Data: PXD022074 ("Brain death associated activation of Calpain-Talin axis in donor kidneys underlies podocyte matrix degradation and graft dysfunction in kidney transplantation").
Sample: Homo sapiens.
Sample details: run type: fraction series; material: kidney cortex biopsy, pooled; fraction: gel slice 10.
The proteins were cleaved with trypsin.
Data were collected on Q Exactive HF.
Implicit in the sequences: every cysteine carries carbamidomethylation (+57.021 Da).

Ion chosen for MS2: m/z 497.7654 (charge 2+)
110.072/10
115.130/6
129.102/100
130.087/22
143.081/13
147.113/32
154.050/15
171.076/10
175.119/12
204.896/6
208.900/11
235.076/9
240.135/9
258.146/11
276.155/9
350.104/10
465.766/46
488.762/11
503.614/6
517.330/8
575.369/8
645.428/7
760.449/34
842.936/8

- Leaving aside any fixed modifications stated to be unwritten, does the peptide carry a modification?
  Yes. Present: oxidation on M2.

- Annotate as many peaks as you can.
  {"147.113": "y1+", "276.155": "y2+", "517.330": "y4+", "645.428": "y5+", "760.449": "y6+", "235.076": "b2+", "350.104": "b3+", "129.102": "y1-H2O+", "130.087": "y1-NH3+", "258.146": "y2-H2O+", "171.076": "b2-CH4SO+", "465.766": "precursor-CH4SO++", "488.762": "precursor-H2O++"}

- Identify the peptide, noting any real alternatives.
  1) SM(ox)DKLKEK | almost certain